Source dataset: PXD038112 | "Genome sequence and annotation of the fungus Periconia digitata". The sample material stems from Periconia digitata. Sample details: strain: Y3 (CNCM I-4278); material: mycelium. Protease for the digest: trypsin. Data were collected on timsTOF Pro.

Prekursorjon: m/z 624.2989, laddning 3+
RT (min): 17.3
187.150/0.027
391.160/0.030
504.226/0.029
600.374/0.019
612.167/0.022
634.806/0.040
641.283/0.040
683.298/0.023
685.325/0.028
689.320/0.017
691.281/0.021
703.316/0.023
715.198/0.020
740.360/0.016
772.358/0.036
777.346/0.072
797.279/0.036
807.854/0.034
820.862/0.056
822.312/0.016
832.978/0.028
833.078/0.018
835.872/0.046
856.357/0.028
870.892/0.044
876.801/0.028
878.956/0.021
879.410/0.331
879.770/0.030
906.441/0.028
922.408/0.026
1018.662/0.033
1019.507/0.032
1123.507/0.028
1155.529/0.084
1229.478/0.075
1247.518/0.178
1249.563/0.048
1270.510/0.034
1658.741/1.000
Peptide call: IVDSSTIHPDTSNDLEK (prob. 0.85)
Theoretical neutral mass: 1869.8956 Da; Matched intensity: 59%; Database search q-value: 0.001; Protein: 6-phosphogluconate dehydrogenase 2 (PDIGIT_LOCUS8668, A0A9W4XKS4); Position in protein: 96-112; Organism: Periconia digitata
Peak assignments: 1658.741 is y15; 879.410 is y16^2; 1155.529 is y10; 820.862 is y15-H2O^2; 870.892 is y16-NH3^2; 634.806 is y11^2; 772.358 is y14^2; 685.325 is y12^2